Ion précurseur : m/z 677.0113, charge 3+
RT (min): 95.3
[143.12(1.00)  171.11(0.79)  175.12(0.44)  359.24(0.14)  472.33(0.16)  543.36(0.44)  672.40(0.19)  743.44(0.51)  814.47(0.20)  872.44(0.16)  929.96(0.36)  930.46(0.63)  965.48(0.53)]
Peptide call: VADDDETARELAAEAIALR
Assignment confidence: very high
Mods: none
Elemental formula: C84H141N25O33
Calculated mass: 2028.0124 Da
Precursor error: -0.1 ppm
Cleavages seen: 10 of 18
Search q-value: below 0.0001
Stretches of unproven order: D4-L11, A17-L18
Marked peaks: 175.12 = y1, 359.24 = y3, 472.33 = y4, 543.36 = y5, 672.40 = y6, 743.44 = y7, 814.47 = y8, 872.44 = y16^2, 929.96 = y17^2, 965.48 = y18^2, 171.11 = b2, 143.12 = a2, 930.46 = y17^2 iso1

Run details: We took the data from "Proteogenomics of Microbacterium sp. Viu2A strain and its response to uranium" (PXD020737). The sample material stems from Microbacterium sp. Sample conditions: strain: Viu2A. Digestion was done with trypsin. Acquisition was done on Q Exactive HF.